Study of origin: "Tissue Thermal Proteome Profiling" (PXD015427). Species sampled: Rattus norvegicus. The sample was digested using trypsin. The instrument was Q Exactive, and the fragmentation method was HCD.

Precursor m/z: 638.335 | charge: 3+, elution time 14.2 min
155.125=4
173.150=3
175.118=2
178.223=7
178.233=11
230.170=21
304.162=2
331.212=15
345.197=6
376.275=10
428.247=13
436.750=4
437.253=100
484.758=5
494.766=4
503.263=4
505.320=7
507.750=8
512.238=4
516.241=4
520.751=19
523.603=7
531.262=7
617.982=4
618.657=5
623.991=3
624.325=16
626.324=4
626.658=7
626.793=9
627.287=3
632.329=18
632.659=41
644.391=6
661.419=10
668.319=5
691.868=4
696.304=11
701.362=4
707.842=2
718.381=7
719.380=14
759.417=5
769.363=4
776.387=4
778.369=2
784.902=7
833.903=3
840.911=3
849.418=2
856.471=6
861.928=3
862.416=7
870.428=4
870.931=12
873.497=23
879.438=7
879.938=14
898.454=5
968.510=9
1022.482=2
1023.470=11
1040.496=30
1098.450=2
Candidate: (tmt)-N(deam)GEHTRDPDREK(tmt)
Conf.: 99%
Modifications: a TMT 6/10/11-plex tag on the N-terminus, deamidation on N1 and a TMT 6/10/11-plex tag on K12 | Chemical formula: C73[13C]8H131N23[15N]2O28 | Monoisotopic mass: 1911.9804 Da | Intensity explained: 66% | Neutral mass: 1911.983 Da | Order not shown by the fragments: G2-E3, P8-D9
What each peak is: 230.170 whole tag; 331.212 y(3)++; 345.197 b(1)+; 376.275 y(1)+; 428.247 y(5)-H2O++; 437.253 y(5)++; 494.766 y(6)++; 503.263 a(3)+; 505.320 y(2)+; 512.238 b(7)-NH3++; 520.751 b(7)++; 523.603 y(11)+++; 531.262 b(3)+; 626.793 b(9)++; 632.329 precursor-H2O+++; 632.659 precursor-NH3+++; 644.391 y(3)-NH3+; 661.419 y(3)+; 668.319 b(4)+; 691.868 y(9)++; 759.417 y(4)-NH3+; 769.363 b(5)+; 776.387 y(11)-NH3++; 784.902 y(11)++; 856.471 y(5)-NH3+; 873.497 y(5)+; 1022.482 b(7)-H2O+; 1023.470 b(7)-NH3+; 1040.496 b(7)+